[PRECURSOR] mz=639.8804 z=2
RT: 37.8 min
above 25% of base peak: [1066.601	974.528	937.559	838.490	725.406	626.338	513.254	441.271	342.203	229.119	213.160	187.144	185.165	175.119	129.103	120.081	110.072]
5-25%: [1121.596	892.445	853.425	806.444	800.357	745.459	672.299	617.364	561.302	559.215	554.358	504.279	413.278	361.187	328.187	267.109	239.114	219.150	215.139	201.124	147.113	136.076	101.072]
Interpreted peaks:
175.119  y1 +R
513.254  y4 +SNH
626.338  y5 +L
725.406  y6 +V
838.490  y7 +L
937.559  y8 +V
1066.601  y9 +E
213.160  b2 +IV
342.203  b3 +E
441.271  b4 +V
554.358  b5 +L
185.165  a2
413.278  a4
201.124  int LS
229.119  int VE
328.187  int VEV
110.072  H immonium
Top candidate: IVEVLVLSNHR (very strong, 99%)
Molecular formula: C57H99N17O16 | Calculated monoisotopic mass: 1277.7456 Da | Precursor mass error: +0.5 ppm | Share of listed intensity explained: 66% | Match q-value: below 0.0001 | Species: Photorhabdus laumondii | Measured neutral mass: 1277.746 Da | Order taken from the database: I1-V2, S8-H10

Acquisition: Taxon: Photorhabdus laumondii. The digesting enzyme was trypsin. Instrument for these spectra: Q Exactive.